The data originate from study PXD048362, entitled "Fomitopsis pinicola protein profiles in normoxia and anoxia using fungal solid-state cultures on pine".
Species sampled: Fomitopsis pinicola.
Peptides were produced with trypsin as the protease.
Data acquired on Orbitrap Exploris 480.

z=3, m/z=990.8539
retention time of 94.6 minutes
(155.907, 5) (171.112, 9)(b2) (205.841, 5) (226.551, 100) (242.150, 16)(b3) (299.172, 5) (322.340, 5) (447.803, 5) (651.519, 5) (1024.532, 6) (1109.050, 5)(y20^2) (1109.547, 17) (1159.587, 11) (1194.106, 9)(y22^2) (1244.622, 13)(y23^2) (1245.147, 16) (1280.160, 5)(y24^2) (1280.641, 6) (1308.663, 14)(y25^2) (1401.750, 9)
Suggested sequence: AVALGATAVGIGRPFLYAFSAYGQEGVER
ID confidence: very likely
Mods: none | Elemental formula: C136H208N36O39 | Precursor mass error: -0.0 ppm | Explained intensity: 27% | Bond coverage: 7 of 28 | Neutral mass: 2969.540 Da